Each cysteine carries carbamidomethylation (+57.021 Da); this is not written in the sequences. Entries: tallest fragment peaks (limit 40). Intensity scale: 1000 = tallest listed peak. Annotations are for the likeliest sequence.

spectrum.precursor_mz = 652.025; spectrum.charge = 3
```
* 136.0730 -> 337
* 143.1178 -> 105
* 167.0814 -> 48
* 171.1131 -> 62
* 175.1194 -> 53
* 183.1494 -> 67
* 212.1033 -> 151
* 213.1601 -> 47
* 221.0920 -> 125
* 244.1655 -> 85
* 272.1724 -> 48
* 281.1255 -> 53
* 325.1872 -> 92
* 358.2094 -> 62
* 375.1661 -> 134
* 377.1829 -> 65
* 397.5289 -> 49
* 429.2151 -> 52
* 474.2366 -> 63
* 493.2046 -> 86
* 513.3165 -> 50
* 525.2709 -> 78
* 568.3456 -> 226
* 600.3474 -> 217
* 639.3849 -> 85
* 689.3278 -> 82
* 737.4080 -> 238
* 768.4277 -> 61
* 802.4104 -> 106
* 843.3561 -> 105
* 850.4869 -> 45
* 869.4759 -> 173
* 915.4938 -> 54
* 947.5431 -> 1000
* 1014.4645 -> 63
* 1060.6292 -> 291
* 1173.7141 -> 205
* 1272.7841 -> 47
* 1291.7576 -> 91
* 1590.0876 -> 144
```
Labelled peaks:
y1 +R	175.1194
y2 +P	272.1724
y4 +QI	513.3165
y5 +S	600.3474
y6 +H	737.4080
y7 +L	850.4869
y8 +P	947.5431
y9 +L	1060.6292
y10 +I	1173.7141
y11 +V	1272.7841
b2 +YG	221.0920
internal-PN	212.1033
internal-VI	213.1601
internal-PNY	375.1661
internal-NYV	377.1829
internal-PNYV	474.2366
Shortlist:
  YGSPNYVILPLHSQIPR (confidence 0.99)
Mods: none
Chemical formula: C91H140N24O24
Monoisotopic mass: 1953.0472 Da
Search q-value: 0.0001
Protein's organism: Schistosoma mansoni
Measured neutral mass: 1953.053 Da
Order not shown by the fragments: Y1-G2, S3-Y6, Q14-I15

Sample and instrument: organism=Schistosoma mansoni. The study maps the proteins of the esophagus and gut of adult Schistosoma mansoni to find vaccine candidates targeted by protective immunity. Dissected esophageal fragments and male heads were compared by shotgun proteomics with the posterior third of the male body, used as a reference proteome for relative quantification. The sample: material: esophageal fragment; time: adult, 45 days after mouse infection. The peptides result from digestion with trypsin.